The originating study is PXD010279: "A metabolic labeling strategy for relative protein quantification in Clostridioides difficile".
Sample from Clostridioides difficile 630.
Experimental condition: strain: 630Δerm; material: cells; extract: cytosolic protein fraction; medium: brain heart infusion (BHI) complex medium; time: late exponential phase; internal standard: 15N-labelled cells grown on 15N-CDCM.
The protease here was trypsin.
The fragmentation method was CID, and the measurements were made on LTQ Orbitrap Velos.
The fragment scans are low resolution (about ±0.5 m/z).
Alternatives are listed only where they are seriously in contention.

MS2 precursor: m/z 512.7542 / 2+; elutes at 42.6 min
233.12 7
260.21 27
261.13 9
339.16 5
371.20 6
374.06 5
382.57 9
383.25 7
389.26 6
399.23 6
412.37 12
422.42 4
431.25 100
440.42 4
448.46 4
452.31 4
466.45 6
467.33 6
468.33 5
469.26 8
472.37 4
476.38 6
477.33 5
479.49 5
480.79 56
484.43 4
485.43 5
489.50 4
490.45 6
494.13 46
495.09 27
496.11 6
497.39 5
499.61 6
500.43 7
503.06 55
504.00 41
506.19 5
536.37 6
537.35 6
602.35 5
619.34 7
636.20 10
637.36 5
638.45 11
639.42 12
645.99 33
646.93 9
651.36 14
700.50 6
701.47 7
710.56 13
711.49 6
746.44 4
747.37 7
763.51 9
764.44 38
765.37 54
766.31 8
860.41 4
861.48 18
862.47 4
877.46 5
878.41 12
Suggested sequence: YPLM(ox)N(deam)EIK
How sure: 99%
Intensity explained: 41% | Bond coverage: 6 of 7 | Residues the ladder does not order: M4-N5
Labelled peaks:
233.12 7 a2
260.21 27 y2
261.13 9 b2
339.16 5 unassigned
371.20 6 y3-H2O
374.06 5 unassigned
382.57 9 y6^2
383.25 7 unassigned
389.26 6 y3
399.23 6 unassigned
412.37 12 unassigned
422.42 4 unassigned
431.25 100 y7^2
440.42 4 unassigned
448.46 4 unassigned
452.31 4 unassigned
466.45 6 unassigned
467.33 6 unassigned
468.33 5 unassigned
469.26 8 unassigned
472.37 4 unassigned
476.38 6 unassigned
477.33 5 unassigned
479.49 5 unassigned
480.79 56 unassigned
484.43 4 unassigned
485.43 5 unassigned
489.50 4 unassigned
490.45 6 unassigned
494.13 46 unassigned
495.09 27 unassigned
496.11 6 unassigned
497.39 5 unassigned
499.61 6 unassigned
500.43 7 unassigned
503.06 55 unassigned
504.00 41 unassigned
506.19 5 unassigned
536.37 6 unassigned
537.35 6 unassigned
602.35 5 unassigned
619.34 7 b5-NH3
636.20 10 b5
637.36 5 b5 M+1
638.45 11 unassigned
639.42 12 unassigned
645.99 33 unassigned
646.93 9 unassigned
651.36 14 y5
700.50 6 unassigned
701.47 7 unassigned
710.56 13 unassigned
711.49 6 unassigned
746.44 4 y6-H2O
747.37 7 unassigned
763.51 9 unassigned
764.44 38 y6
765.37 54 b6
766.31 8 b6 M+1
860.41 4 b7-H2O
861.48 18 y7
862.47 4 y7 M+1
877.46 5 unassigned
878.41 12 b7